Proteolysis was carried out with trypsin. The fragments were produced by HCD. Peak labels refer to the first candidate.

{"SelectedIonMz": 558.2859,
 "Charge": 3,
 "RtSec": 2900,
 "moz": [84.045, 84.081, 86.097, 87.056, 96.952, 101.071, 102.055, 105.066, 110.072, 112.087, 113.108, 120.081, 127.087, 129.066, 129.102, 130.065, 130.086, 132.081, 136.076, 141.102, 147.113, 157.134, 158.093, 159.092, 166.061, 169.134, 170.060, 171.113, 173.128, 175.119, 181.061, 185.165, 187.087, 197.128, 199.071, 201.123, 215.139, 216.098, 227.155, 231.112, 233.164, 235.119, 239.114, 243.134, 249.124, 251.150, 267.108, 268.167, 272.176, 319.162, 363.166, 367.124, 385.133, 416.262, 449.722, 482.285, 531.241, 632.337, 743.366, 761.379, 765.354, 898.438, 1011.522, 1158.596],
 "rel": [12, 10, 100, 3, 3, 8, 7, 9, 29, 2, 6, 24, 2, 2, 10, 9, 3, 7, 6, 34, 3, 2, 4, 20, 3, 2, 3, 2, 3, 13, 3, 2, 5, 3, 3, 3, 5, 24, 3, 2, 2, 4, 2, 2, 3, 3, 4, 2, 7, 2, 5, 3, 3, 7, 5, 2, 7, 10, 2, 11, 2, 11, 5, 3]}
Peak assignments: 84.045 Imm-E-H2O, 86.097 Imm-L/I, 101.071 Imm-Q, 102.055 Imm-E, 110.072 Imm-H, 112.087 Imm-R-NH3, 120.081 Imm-F, 129.066 internal AG, 158.093 y1-NH3+, 159.092 Imm-W, 171.113 internal GL, 175.119 y1+, 216.098 internal SQ, 239.114 internal HE-CO, 251.150 internal LH, 267.108 internal HE, 272.176 a2+, 363.166 internal SQF, 416.262 y4+, 449.722 y8++, 632.337 y6+, 743.366 y7-H2O+, 761.379 y7+, 898.438 y8+, 1011.522 y9+, 1158.596 y10+
Putative IDs:
- IWSQFLHESEAGLR [98%]
Mods: none | Chemical formula: C76H113N21O22 | Theoretical neutral mass: 1671.8369 Da | Mass error: -0.6 ppm | Bond coverage: 7 of 13